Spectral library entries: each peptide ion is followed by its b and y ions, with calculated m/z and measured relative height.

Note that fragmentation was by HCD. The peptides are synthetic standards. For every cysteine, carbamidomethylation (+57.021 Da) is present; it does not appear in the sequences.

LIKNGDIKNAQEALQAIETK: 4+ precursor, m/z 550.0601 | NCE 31
147.113|19 y1
227.175|16 b2
248.160|35 y2
345.195|8 y6²⁺
377.203|26 y3
399.231|3 b11³⁺
401.737|8 y7²⁺
441.774|5 b8²⁺
442.245|13 b12³⁺
465.925|4 b13³⁺
490.287|32 y4
534.314|7 b10²⁺
561.324|100 y5
598.343|21 b11²⁺
662.865|41 b12²⁺
684.376|12 b19³⁺
689.383|95 y6
698.383|78 b13²⁺
754.925|27 b14²⁺
802.467|25 y7
854.473|6 b16²⁺
873.504|11 y8

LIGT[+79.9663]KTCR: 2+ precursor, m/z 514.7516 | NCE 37
175.119|43 y1
227.175|61 b2
282.650|14 y4²⁺
284.197|14 b3
335.150|27 y2
436.197|100 y3
458.210|33 y7²⁺
564.292|83 y4
802.328|23 y6

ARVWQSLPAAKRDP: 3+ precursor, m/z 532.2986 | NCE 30
228.146|1 b2
321.180|10 b5²⁺
364.696|16 b6²⁺
377.714|68 y7²⁺
421.238|2 b7²⁺
434.256|4 y8²⁺
513.293|5 b4
586.331|6 y5
641.352|9 b5
657.368|10 y6
684.375|2 y12²⁺
728.384|45 b6
754.421|100 y7
841.468|21 b7
867.505|2 y8
954.537|2 y9

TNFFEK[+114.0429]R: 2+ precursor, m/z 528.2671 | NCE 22
175.119|7 y1
216.098|76 b2
363.166|28 b3
417.257|14 y2
420.722|18 y5²⁺
477.743|16 y6²⁺
510.235|6 b4
546.299|32 y3
639.277|3 b5
693.368|68 y4
840.436|100 y5
881.415|5 b6
954.479|2 y6

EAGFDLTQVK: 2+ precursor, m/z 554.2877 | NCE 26
147.113|16 y1
201.087|14 b2
246.181|13 y2
258.108|5 b3
374.240|10 y3
425.737|8 y7²⁺
454.248|3 y8²⁺
475.287|44 y4
489.766|3 y9²⁺
588.372|40 y5
703.398|100 y6
850.467|10 y7
907.488|43 y8
978.525|4 y9